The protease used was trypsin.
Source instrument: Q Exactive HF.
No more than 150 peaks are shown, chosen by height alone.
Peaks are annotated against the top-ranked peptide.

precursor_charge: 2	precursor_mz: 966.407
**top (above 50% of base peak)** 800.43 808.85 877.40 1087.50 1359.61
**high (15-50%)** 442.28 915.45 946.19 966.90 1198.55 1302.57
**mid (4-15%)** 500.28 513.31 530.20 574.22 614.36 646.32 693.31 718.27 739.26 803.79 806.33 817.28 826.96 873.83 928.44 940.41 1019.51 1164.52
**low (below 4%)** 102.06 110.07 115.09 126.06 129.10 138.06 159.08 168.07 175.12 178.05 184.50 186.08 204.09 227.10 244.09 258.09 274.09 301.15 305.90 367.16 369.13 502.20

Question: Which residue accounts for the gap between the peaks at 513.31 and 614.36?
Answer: The interval measures 101.05 and matches threonine (T), residue mass 101.05.

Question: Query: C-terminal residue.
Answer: R, that is, arginine.

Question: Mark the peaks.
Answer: 175.12 (y1) | 442.28 (y4) | 513.31 (y5) | 614.36 (y6) | 800.43 (y8) | 915.45 (y9) | 1087.50 (y11) | 1302.57 (y13) | 1359.61 (y14) | 808.85 (y16++) | 1198.55 (y12-NH3) | 159.08 (a2) | 227.10 (int. EP) | 258.09 (int. PC[Carbamidomethyl]) | 530.20 (int. PC[Carbamidomethyl]GSQ) | 102.06 (immonium E)

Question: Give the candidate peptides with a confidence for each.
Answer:
* ADEPC[Carbamidomethyl]GSQGDDGETAPVAR, 99%